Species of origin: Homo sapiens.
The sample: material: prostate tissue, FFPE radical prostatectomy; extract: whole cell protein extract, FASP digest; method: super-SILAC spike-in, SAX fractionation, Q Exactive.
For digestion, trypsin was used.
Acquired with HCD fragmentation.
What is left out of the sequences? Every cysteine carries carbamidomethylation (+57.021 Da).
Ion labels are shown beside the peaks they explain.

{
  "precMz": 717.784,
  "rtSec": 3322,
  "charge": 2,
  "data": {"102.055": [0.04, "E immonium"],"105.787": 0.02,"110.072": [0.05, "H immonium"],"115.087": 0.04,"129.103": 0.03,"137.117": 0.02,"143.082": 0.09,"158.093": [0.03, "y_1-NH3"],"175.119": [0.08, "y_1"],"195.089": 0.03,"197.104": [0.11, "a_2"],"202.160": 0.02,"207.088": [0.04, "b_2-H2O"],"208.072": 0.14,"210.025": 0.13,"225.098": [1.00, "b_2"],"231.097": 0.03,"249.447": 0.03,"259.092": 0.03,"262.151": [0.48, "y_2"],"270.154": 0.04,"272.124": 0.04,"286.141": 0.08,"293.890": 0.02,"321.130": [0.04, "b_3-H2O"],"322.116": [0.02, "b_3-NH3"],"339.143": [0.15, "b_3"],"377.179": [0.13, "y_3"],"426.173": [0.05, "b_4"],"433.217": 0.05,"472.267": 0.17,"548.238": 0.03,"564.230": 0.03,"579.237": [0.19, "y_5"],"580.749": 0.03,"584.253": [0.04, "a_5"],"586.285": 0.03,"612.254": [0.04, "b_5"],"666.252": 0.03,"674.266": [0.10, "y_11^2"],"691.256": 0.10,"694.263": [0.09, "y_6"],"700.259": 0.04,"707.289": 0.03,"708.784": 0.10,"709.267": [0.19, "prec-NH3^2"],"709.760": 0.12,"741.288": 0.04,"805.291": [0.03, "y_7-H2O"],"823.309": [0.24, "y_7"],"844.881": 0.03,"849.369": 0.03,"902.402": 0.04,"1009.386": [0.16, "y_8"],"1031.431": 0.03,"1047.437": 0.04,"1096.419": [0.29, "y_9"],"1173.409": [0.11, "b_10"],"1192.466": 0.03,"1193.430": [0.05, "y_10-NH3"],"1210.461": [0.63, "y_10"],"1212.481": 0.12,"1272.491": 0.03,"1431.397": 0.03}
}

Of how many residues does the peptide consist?
A total of 12 residues.

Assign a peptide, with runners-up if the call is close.
SHNSWEN[Deamidated]SDDSR (high)

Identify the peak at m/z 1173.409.
The peak at m/z 1173.409 is assigned to b_10, which represents the first 10 residues (SHNSWENSDD), charge 1+.

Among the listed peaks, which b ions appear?
b2, b3, b4, b5 and b10.

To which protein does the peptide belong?
Echinoderm microtubule-associated protein-like 4 (EML4, Q9HC35), residues 181 to 192.